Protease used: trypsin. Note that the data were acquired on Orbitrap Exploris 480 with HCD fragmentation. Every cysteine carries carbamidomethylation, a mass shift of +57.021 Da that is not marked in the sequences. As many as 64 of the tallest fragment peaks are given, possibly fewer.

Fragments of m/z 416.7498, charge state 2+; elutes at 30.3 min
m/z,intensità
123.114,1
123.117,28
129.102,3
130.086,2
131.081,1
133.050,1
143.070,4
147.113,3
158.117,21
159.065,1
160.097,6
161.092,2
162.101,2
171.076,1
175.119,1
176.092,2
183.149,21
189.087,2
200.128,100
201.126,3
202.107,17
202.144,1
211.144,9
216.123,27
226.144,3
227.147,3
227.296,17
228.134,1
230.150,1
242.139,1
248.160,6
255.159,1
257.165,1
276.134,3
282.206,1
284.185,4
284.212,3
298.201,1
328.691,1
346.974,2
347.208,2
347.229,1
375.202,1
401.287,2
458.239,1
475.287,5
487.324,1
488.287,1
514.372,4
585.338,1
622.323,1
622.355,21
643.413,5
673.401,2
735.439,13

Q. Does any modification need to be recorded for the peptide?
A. None to report.

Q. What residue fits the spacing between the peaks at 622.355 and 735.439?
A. Gap of 113.084 observed, consistent with residue mass 113.084 for leucine or isoleucine (L/I).

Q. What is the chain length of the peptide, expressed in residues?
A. Length: 8 residues.

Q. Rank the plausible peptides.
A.
1) PLFGAVTK	near certain

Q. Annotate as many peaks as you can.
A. [(129.102, "y1-H2O"), (130.086, "y1-NH3"), (147.113, "y1"), (183.149, "a2"), (201.126, "y4-NH3(2+)"), (211.144, "b2"), (228.134, "internal-GAV"), (230.150, "y2-H2O"), (248.160, "y2"), (276.134, "internal-FGA"), (347.229, "y3"), (375.202, "internal-FGAV"), (475.287, "y5"), (585.338, "b6"), (622.355, "y6"), (735.439, "y7")]

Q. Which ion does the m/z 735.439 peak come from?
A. The peak at m/z 735.439 comes from y7, that is, the last 7 residues (LFGAVTK), charge 1+.

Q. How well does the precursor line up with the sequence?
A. Using the theoretical m/z of 416.7500, one obtains an error of -0.5 ppm.

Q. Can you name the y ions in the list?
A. y1, y2, y3, y5, y6 and y7.